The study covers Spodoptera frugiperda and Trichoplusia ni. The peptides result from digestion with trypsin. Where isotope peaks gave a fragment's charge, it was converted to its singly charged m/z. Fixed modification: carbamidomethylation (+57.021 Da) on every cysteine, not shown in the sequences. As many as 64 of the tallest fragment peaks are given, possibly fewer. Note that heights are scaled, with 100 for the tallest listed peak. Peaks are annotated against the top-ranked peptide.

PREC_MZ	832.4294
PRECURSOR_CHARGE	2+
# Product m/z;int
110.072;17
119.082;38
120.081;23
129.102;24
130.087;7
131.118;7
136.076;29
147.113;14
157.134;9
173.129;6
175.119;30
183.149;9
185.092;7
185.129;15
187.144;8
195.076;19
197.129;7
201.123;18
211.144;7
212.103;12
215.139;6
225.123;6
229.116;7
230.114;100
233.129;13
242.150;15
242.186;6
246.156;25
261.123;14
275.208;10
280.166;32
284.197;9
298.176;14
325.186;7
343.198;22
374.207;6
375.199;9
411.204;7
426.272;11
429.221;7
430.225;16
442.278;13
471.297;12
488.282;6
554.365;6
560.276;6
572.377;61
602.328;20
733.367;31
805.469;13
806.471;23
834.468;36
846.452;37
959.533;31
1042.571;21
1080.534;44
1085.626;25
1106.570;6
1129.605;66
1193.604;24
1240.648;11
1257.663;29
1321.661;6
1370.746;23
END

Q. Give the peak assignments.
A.
- 175.119: y1
- 246.156: y2
- 375.199: y3
- 488.282: y4
- 602.328: y5
- 733.367: y6
- 846.452: y7
- 959.533: y8
- 1106.570: y9
- 1193.604: y10
- 1321.661: y11
- 230.114: b2
- 343.198: b3
- 1042.571: y9-CH4SO
- 1129.605: y10-CH4SO
- 1257.663: y11-CH4SO
- 1370.746: y12-CH4SO
- 212.103: b2-H2O
- 325.186: b3-H2O

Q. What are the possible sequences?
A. TQLQSM(ox)LLMNLEAR [confident, 99%]